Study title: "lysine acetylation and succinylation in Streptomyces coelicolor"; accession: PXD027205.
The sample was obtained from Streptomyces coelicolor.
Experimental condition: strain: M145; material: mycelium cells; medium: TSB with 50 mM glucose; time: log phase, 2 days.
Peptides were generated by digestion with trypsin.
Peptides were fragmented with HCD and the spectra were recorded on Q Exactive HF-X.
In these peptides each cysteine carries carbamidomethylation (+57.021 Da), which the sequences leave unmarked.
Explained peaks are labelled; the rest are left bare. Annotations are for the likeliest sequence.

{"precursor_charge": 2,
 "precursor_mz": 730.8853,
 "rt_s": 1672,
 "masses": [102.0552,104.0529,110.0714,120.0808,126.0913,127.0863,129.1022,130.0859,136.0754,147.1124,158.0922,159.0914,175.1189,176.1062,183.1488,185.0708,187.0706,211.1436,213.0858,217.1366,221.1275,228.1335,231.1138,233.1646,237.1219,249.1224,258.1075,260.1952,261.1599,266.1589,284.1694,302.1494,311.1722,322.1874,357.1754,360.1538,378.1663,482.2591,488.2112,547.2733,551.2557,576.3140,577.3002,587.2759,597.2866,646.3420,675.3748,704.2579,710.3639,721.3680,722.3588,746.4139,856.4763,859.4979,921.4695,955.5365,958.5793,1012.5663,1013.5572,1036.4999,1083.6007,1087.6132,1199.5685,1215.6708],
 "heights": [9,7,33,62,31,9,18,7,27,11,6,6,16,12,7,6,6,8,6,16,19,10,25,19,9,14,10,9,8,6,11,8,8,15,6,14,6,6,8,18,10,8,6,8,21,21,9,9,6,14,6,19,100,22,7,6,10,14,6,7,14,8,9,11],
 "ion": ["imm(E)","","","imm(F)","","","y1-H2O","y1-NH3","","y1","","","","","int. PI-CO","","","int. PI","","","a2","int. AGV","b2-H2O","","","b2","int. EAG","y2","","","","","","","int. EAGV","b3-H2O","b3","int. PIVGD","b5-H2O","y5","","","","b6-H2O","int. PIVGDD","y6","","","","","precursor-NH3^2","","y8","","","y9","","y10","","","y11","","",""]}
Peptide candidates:
* FTEAGVPIVGDDIK | firm
Molecular formula: C66H105N15O22
Mass error: +0.1 ppm
Share of listed intensity explained: 52%
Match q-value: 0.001
Organism: Streptomyces coelicolor